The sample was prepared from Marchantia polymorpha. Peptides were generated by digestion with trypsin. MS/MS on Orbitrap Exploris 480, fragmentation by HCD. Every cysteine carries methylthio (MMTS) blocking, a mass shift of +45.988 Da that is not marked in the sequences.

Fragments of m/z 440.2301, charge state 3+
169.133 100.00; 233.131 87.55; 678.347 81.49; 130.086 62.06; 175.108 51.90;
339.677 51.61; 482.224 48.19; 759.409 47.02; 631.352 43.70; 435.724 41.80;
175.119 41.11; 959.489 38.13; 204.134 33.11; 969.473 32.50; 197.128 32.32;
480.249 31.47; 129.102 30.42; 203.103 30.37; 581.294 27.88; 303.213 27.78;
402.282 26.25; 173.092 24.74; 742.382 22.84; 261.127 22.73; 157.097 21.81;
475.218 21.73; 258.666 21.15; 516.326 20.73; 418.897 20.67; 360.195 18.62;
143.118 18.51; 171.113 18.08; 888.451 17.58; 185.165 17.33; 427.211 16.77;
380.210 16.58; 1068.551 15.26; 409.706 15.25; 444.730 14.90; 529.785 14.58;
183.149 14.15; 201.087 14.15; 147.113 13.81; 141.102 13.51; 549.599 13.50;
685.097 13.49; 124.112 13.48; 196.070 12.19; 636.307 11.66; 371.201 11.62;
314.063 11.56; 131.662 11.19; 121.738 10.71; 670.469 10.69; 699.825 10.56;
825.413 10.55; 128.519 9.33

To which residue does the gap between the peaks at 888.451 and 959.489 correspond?
Measured gap 71.038 versus residue mass 71.037: a match to alanine (A).

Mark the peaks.
233.131  a2
759.409  y6
631.352  y5
435.724  y7-H2O^2+
175.119  y1
959.489  y8
197.128  b2-CH4SO
480.249  y8^2+
303.213  y2
402.282  y3
742.382  y6-NH3
261.127  b2
258.666  y4^2+
516.326  y4
418.897  prec-CH4SO^3+
360.195  b3
888.451  y7
380.210  y6^2+
444.730  y7^2+
529.785  y9^2+
371.201  y6-H2O^2+

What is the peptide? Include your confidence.
M[Oxidation]LVAEQDNVKR, almost certain

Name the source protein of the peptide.
Ribulose bisphosphate carboxylase/oxygenase activase, chloroplastic (AXG93_3242s1460, A0A176WIP6), residues 400 to 410; number of other genes with the same peptide: 1.